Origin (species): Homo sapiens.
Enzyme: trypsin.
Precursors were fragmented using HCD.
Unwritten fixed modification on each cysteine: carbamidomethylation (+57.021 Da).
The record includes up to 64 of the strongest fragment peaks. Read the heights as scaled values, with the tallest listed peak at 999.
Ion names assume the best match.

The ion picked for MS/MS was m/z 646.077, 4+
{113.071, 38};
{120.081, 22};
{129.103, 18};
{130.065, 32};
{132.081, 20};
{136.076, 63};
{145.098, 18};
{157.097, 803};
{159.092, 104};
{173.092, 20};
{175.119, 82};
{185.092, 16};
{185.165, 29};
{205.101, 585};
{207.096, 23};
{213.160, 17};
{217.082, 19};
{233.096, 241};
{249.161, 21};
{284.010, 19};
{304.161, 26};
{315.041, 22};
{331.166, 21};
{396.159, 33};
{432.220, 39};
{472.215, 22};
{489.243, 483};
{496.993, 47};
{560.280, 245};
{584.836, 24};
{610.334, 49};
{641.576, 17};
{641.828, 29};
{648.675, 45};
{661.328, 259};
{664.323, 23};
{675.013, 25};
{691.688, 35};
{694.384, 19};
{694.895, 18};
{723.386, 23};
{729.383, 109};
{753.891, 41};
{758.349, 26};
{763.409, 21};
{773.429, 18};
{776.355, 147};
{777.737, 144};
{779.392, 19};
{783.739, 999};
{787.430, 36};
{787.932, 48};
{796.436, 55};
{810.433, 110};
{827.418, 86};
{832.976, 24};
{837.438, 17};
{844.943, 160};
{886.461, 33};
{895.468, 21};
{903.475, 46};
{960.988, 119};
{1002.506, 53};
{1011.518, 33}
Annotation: 175.119: y1 | 304.161: y2 | 432.220: y3 | 489.243: y4 | 560.280: y5 | 661.328: y6 | 331.166: y6++ | 776.355: y7 | 610.334: y15+++ | 648.675: y16+++ | 691.688: y17+++ | 729.383: y18+++ | 783.739: y19+++ | 827.418: y20+++ | 233.096: b2 | 396.159: b3 | 753.891: b12++ | 810.433: b13++ | 903.475: b14++ | 960.988: b15++ | 1011.518: b16++ | 472.215: y4-NH3 | 758.349: y7-H2O | 1002.506: b16-H2O++ | 205.101: a2 | 641.576: parent-H2O++++ | 145.098: int(TA-CO) | 173.092: int(TA) | 217.082: int(DT) | 136.076: imm Y | 159.092: imm W | 641.828: parent-H2O++++ iso1
Proposed peptides:
1. TMYLEDRTVRLQLWDTAGQER (99%)
Mods: none
Chemical formula: C111H177N33O36S
Order not shown by the fragments: R7-Q12